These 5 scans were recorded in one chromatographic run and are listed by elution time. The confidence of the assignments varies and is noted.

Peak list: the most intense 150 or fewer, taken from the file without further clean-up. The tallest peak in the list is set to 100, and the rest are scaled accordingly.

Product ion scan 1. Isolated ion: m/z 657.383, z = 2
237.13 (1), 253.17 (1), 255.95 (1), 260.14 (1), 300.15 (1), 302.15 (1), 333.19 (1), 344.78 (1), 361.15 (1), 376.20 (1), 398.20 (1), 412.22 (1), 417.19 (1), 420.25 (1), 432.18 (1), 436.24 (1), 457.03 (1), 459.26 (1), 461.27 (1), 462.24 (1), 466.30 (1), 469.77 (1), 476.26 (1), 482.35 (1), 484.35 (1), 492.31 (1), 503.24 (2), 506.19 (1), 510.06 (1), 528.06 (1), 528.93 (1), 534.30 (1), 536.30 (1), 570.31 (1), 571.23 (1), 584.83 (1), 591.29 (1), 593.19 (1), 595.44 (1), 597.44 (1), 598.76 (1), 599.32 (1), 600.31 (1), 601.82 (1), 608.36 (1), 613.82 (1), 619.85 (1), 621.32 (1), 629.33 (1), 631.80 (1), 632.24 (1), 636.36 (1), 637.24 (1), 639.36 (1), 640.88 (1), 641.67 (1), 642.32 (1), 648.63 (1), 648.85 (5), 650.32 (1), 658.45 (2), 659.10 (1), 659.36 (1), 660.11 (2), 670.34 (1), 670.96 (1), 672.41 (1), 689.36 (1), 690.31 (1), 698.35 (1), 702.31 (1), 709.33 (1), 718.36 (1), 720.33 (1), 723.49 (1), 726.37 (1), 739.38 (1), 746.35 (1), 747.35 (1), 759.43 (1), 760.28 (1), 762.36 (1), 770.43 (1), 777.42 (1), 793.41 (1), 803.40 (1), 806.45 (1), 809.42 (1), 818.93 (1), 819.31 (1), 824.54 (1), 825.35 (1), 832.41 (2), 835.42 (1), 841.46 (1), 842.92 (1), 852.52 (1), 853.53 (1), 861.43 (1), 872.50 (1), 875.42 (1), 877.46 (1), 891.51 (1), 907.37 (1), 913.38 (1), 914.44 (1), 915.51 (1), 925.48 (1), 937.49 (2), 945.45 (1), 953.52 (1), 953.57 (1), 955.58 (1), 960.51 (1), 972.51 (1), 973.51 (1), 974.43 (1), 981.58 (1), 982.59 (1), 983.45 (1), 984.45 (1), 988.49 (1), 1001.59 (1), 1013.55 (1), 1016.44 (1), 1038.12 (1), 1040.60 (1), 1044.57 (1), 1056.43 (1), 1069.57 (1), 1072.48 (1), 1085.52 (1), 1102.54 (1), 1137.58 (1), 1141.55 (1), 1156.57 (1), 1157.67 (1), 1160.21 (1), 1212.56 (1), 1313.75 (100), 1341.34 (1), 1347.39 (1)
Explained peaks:
333.19: y3 +GTR
832.41: y7
1044.57: y9 +VL
482.35: b4
595.44: b5 +L
723.49: b6 +Q
852.52: b7 +E
981.58: b8 +E
702.31: y6-NH3
253.17: b2-NH3
824.54: a7
1313.75: precursor
853.53: b7 iso1
982.59: b8 iso1
Match: LRVLLQEEGTR - 0.90
Calculated monoisotopic mass: 1312.7463 Da
Intensity explained: 57%
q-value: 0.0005
Order not fixed by the main ion series: L1-R2, V3-L4, G9-R11

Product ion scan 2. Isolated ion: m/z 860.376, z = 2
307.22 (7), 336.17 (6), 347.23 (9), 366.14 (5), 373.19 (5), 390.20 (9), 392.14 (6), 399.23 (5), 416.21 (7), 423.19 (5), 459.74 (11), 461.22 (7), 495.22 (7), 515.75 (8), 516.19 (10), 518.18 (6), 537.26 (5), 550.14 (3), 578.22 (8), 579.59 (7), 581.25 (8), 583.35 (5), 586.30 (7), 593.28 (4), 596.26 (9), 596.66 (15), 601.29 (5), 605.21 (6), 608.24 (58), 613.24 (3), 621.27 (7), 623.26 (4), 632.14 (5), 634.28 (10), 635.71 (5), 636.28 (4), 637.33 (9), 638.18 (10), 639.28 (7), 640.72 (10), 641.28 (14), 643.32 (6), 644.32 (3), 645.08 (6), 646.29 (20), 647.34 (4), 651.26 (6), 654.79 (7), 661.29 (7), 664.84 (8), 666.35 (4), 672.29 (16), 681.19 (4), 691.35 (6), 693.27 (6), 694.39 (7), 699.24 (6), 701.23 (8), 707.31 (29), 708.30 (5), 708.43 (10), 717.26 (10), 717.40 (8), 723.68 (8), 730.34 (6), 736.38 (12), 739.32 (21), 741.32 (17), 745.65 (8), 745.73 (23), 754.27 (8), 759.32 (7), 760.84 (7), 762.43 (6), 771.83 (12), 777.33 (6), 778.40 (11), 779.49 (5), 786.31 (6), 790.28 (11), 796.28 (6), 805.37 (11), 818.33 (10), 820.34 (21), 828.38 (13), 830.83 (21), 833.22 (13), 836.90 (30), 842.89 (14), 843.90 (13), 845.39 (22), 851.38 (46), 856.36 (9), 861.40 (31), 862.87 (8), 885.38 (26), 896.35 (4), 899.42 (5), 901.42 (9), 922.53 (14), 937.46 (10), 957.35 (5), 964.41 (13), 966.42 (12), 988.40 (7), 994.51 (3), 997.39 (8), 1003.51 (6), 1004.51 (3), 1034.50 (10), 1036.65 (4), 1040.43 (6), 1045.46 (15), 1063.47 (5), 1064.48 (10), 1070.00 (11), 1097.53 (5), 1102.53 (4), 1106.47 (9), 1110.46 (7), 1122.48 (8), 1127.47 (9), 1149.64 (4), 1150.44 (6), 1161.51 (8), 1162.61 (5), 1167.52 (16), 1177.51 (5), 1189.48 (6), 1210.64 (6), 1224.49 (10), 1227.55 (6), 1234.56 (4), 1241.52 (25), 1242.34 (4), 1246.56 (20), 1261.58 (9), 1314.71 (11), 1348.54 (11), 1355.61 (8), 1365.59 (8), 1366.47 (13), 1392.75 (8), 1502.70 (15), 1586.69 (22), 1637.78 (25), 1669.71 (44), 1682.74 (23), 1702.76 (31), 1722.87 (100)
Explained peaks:
608.24: y5
707.31: y6 +V
964.41: y8 +EQ
1127.47: y9 +Y
1241.52: y10 +N
366.14: b3 +AM[Oxidation]F
593.28: b5 +IN
885.38: b7 +YE
1063.47: y9-CH4SO
1177.51: y10-CH4SO
1224.49: y10-NH3
461.22: b4-H2O
828.38: precursor-CH4SO++
Match: AM[Oxidation]FINYEQVNM[Oxidation]GDR - 0.90
Calculated monoisotopic mass: 1718.7392 Da
Intensity explained: 13%
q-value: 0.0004
Order not fixed by the main ion series: A1-F3, N10-R14

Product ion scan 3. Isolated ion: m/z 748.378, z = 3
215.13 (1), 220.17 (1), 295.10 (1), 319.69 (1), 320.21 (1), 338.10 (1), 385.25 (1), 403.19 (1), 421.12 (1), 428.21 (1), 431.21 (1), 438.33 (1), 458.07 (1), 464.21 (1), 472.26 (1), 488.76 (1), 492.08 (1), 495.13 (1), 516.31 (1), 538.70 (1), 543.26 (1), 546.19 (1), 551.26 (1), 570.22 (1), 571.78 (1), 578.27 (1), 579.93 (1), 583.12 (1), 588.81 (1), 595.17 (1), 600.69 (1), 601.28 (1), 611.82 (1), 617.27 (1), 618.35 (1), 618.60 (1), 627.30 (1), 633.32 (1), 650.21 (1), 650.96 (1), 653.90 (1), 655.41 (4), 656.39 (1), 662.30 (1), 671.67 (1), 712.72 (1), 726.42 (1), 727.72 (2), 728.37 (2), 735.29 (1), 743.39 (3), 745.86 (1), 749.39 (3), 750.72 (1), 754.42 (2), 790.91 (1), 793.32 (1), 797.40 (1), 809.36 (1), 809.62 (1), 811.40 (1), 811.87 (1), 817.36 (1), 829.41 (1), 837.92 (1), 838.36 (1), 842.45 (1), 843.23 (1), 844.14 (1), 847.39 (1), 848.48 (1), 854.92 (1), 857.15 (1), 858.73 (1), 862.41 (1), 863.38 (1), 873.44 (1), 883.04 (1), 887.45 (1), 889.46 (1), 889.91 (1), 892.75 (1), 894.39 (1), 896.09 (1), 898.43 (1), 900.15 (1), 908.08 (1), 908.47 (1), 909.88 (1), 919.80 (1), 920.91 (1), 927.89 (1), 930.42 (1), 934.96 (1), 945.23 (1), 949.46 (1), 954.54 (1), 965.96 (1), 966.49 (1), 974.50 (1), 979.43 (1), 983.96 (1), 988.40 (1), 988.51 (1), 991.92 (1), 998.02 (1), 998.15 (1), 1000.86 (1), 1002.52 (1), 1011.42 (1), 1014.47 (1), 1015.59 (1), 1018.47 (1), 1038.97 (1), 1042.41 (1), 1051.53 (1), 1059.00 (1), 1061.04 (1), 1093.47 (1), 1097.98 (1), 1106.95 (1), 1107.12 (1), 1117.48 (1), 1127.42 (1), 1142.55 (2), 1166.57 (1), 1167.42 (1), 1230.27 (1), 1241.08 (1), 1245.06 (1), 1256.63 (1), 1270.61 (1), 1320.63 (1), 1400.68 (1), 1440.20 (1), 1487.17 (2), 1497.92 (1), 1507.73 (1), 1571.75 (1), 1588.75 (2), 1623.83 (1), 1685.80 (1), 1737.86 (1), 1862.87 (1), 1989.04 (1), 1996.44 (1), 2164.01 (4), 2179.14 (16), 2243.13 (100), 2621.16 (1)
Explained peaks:
655.41: y6
988.51: y9 +M[Oxidation]AD
754.42: b6
1142.55: b9 +WSD
571.78: b9++
1588.75: b13
1685.80: b14 +P
319.69: y6-NH3++
728.37: b12-H2O++
898.43: b16-H2O++
2243.13: precursor
Match: RILQQDWSDLM[Oxidation]ADPAGVRR - 0.60

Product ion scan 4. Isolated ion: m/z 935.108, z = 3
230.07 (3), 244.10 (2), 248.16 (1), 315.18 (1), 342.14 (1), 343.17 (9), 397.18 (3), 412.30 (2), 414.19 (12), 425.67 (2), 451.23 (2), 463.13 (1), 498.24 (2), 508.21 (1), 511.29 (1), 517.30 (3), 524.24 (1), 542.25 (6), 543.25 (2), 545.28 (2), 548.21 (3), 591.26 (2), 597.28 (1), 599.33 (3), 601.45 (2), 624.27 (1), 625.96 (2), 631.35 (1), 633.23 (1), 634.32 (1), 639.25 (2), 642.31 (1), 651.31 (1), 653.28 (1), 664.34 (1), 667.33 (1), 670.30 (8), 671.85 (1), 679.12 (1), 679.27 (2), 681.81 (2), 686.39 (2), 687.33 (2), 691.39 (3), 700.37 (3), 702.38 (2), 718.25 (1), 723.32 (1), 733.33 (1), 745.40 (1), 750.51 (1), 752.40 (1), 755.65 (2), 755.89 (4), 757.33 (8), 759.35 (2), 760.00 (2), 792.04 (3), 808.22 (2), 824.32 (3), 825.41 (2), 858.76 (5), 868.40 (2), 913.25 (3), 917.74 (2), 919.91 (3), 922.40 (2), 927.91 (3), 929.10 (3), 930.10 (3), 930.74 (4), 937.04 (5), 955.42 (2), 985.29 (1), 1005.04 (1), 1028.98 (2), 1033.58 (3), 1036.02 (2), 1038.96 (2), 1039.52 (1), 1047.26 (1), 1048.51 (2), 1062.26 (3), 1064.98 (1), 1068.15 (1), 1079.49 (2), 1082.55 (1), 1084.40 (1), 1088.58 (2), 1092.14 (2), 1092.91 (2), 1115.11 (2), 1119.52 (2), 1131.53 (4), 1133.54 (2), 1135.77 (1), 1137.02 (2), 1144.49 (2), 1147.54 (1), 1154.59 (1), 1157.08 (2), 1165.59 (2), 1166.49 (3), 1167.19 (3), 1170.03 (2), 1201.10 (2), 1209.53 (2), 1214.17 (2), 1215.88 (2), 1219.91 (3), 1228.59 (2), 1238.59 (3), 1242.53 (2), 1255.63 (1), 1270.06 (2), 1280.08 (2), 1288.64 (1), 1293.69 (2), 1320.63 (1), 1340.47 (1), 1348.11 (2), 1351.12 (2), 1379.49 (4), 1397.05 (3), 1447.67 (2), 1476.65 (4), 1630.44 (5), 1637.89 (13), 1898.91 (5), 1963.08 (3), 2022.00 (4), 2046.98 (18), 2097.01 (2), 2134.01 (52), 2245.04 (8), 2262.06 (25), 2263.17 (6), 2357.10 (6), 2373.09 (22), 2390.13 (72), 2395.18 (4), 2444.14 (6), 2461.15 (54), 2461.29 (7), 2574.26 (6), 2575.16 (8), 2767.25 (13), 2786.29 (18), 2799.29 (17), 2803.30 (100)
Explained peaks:
248.16: y2 +TK
691.39: y6
1033.58: y9 +TIQ
517.30: y9++
2046.98: y17
2134.01: y18 +S
2262.06: y19 +Q
1131.53: y19++
2390.13: y20 +Q
2461.15: y21 +A
2574.26: y22 +L
858.76: y22+++
230.07: b2 +DN
343.17: b3 +L
414.19: b4 +A
542.25: b5 +Q
670.30: b6 +Q
757.33: b7 +S
1293.69: y11-NH3
2245.04: y19-NH3
2373.09: y20-NH3
2444.14: y21-NH3
524.24: b5-H2O
653.28: b6-NH3
1270.06: b22-NH3++
929.10: precursor-H2O+++
2803.30: precursor
543.25: b5 iso1
Match: DNLAQQSFNM[Oxidation]EQANYTIQSLKDTK - 0.90
Calculated monoisotopic mass: 2802.3130 Da
Intensity explained: 58%
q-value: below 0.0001
Order not fixed by the main ion series: D1-N2, F8-Y15, T16-Q18, S19-D22, T23-K24

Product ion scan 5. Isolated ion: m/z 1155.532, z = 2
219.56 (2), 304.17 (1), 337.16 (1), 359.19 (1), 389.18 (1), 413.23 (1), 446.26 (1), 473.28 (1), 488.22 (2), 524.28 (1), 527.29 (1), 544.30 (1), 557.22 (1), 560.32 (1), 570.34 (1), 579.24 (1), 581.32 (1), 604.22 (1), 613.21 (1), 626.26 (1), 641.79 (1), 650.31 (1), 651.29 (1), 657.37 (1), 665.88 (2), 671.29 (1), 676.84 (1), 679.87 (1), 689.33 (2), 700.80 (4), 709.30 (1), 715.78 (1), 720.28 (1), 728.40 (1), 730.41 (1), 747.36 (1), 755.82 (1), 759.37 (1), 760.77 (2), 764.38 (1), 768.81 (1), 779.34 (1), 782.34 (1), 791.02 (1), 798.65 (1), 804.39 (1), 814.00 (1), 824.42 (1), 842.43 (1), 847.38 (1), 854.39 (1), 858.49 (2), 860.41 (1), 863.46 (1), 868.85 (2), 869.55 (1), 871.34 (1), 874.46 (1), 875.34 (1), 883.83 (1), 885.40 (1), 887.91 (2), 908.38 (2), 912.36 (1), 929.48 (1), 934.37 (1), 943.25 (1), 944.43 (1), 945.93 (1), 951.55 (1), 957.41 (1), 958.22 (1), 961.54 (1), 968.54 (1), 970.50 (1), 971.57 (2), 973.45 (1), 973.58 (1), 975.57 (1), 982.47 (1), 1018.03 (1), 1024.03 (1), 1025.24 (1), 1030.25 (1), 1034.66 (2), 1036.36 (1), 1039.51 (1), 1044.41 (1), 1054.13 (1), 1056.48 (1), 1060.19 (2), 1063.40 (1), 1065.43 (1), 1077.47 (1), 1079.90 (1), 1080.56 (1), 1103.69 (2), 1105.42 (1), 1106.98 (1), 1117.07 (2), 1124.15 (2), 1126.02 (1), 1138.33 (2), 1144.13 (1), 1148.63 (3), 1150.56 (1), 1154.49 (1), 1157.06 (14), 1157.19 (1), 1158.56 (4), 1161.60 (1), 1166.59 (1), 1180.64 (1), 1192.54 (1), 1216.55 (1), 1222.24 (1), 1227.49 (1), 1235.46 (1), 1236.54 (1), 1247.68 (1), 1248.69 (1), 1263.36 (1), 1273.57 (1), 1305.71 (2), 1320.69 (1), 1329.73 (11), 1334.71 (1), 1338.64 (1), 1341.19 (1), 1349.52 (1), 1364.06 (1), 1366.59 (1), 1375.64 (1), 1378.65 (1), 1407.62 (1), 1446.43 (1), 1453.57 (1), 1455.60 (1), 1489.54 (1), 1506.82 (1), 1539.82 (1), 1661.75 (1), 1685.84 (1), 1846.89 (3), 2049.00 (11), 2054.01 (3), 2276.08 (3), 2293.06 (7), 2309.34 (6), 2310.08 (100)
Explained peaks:
359.19: y3 +PDK
858.49: y8
971.57: y9 +L
1247.68: y11 +FE
934.37: b8
1063.40: b9 +E
2049.00: b18
679.87: y12-H2O++
2310.08: precursor
1248.69: y11 iso1
Match: NM[Oxidation]PFQDGQEFELSISVLPDK - 0.60

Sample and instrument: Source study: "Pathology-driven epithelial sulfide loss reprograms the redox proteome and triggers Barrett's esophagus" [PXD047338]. Sampled organism(s): Homo sapiens. Biopsies lysed in HEN buffer with NBF-Cl; persulfidated proteins enriched (dimedone-based switch) or total proteome after methanol/chloroform precipitation; trypsin digestion, HLB desalting; nanoLC C18 gradient, timsTOF Pro 2 PASEF DDA; PEAKS Online. The digesting enzyme was trypsin. Mass spectrometer used: timsTOF Pro 2.